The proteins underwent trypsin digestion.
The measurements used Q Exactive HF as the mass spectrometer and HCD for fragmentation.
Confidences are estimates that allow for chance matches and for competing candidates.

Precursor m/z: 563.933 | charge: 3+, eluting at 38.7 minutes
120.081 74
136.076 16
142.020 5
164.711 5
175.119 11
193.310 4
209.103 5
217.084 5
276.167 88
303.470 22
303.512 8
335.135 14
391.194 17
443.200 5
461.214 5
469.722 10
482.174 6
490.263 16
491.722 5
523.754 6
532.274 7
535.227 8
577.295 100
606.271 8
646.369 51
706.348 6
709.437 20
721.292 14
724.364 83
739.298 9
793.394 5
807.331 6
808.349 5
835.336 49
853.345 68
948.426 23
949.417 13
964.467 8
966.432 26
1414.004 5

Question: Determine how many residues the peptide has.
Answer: 15 residues in total.

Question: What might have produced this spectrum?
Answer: EGQTHADNIFSVDTR
Chance of being right: 0.99

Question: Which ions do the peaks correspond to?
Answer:
- 120.081: Imm-F
- 175.119: y1
- 209.103: internal HA
- 217.084: internal DT
- 276.167: y2
- 391.194: y3
- 490.263: y4
- 535.227: b5-H2O
- 577.295: y5
- 706.348: y6-H2O
- 721.292: b7-H2O
- 724.364: y6
- 739.298: b7
- 835.336: b8-H2O
- 853.345: b8
- 948.426: b9-H2O
- 966.432: b9

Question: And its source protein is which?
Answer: Filamin-A (cher, Q9VEN1), residues 1623 to 1637; it is shared, with other genes numbering 2.

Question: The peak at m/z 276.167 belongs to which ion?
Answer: The ion y2 accounts for m/z 276.167: the last 2 residues (TR), charge 1+.